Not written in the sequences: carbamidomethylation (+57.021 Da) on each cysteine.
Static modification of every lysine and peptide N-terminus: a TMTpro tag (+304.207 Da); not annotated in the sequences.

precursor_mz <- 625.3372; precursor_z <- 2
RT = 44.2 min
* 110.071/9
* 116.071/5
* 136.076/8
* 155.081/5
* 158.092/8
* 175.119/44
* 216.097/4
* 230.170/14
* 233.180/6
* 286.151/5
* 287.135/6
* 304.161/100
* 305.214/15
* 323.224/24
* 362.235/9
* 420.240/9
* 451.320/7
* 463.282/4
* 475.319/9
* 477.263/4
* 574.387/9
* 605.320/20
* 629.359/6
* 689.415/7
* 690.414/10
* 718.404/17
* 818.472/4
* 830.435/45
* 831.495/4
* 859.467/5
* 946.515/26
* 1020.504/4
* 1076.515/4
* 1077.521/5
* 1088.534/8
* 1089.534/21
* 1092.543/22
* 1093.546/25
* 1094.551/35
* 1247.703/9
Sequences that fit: {"DGQLIDER": 0.99}
Precursor error: -2.9 ppm | Explained intensity: 54% | Backbone bonds with an ion: 7 of 7 | From protein: Hemicentin-1 (HMCN1, Q96RW7) | Residues: 1771-1778 | Protein's organism: Homo sapiens | Residues the ladder does not order: none
Fragment annotation:
- 304.161: y2
- 830.435: y7
- 175.119: y1
- 946.515: b6
- 605.320: b3
- 718.404: b4
- 305.214: tag ion
- 690.414: a4
- 420.240: b1
- 158.092: y1-NH3
- 287.135: y2-NH3
- 286.151: y2-H2O
- 477.263: b2
- 831.495: b5

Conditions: The biological material was derived from Homo sapiens. Proteins were subjected to digestion with trypsin. Instrument and fragmentation method: Orbitrap Exploris 480, HCD.